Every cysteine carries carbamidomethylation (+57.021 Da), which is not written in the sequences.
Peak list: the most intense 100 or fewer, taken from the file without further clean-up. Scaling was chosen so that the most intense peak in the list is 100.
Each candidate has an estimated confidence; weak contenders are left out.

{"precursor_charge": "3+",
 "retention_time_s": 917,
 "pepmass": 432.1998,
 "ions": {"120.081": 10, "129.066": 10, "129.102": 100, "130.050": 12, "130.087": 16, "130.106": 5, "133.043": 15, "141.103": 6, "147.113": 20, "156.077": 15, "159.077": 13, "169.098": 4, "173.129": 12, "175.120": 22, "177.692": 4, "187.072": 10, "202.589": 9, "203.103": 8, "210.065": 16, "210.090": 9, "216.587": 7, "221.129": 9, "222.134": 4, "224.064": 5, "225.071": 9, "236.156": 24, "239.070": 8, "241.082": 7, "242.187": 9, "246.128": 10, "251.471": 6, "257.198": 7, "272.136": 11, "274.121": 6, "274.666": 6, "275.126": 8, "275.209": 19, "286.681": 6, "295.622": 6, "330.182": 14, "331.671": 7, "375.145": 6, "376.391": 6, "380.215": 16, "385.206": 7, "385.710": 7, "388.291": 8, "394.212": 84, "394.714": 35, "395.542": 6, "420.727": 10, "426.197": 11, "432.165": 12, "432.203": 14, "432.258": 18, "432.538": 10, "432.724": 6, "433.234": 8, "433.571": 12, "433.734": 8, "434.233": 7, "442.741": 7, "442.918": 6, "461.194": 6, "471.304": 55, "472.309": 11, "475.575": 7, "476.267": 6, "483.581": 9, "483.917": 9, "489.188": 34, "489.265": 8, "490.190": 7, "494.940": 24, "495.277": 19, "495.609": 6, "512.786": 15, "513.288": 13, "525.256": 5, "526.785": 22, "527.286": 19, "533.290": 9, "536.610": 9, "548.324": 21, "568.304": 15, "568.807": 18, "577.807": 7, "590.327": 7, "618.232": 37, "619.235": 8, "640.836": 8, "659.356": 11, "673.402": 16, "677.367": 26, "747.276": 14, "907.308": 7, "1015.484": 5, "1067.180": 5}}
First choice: DRCGEECLKK
Confidence: secure, 99%
Alternatives: none
Mods: only the fixed ones | Chemical formula: C50H87N17O19S2 | Precursor mass error: -2.3 ppm | Cleavages seen: 8 of 9 | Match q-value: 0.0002 | Observed mass: 1293.578 Da
Labelled peaks:
| m/z | ion |
|---|---|
| 129.102 | y1-H2O |
| 130.087 | y1-NH3 |
| 130.106 | y1-H2O iso1 |
| 133.043 | imm C(cam) |
| 147.113 | y1 |
| 216.587 | b3++ |
| 257.198 | y2-H2O |
| 272.136 | b2 |
| 274.666 | y4++ |
| 275.209 | y2 |
| 330.182 | y5-H2O++ |
| 388.291 | y3 |
| 426.197 | precursor-H2O+++ |
| 432.203 | precursor+++ |
| 432.538 | precursor+++ iso1 |
| 461.194 | a4 |
| 489.188 | b4 |
| 490.190 | b4 iso1 |
| 548.324 | y4 |
| 618.232 | b5 |
| 619.235 | b5 iso1 |
| 659.356 | y5-H2O |
| 677.367 | y5 |
| 747.276 | b6 |
| 907.308 | b7 |

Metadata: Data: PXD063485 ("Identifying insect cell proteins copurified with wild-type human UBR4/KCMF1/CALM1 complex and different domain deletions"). Organism(s): Trichoplusia ni. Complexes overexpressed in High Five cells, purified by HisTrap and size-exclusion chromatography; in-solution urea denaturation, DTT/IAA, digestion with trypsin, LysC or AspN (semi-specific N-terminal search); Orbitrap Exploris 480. Experimental condition: strain: High Five cells; material: purified recombinant human UBR4/KCMF1/CALM1 complex with copurified insect proteins; extract: HisTrap affinity and size-exclusion purification. The protease here was Asp-N. Mass spectrometer Orbitrap Exploris 480, fragmentation HCD.